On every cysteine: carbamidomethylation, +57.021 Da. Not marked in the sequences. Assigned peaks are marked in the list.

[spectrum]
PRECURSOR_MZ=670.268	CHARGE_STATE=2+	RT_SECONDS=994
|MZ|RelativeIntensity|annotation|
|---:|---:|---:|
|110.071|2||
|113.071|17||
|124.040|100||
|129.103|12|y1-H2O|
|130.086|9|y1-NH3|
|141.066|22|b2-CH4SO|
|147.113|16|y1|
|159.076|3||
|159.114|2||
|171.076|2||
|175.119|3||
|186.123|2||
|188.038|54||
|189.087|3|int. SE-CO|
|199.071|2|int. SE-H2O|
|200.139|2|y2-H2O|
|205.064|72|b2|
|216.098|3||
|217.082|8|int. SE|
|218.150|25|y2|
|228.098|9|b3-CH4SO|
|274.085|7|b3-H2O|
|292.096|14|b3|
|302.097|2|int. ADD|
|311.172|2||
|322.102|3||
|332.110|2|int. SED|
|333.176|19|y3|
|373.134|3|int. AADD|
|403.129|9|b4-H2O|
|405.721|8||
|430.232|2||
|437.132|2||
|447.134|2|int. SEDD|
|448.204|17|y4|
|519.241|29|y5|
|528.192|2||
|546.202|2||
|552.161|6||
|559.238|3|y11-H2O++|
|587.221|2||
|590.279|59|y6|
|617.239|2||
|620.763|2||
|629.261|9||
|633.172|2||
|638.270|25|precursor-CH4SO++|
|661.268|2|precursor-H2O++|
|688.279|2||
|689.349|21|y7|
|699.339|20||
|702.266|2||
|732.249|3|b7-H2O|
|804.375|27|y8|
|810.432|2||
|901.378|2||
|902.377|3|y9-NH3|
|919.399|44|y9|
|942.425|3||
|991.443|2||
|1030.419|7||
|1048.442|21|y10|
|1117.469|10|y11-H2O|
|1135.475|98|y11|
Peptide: GM[Oxidation]SEDDVAADDAK - 99%
Explained intensity: 68%
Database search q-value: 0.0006
Protein: Sec-independent protein translocase protein TatA (tatA, A0A3G8M3N6)
Residues whose order the peaks leave open: G1-M2

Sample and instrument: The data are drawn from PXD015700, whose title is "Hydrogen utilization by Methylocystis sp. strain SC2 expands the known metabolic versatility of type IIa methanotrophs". Origin (species): Methylocystis hydrogenophila. The study tests whether the type IIa methanotroph Methylocystis sp. strain SC2 can use hydrogen together with methane to raise biomass and protein yield. Cultures were grown at different CH4/O2 ratios with or without added H2, and their proteomes were compared by label-free proteomics. Recorded for this sample: strain: SC2; material: cells. The digesting enzyme was trypsin. Instrument: Q Exactive.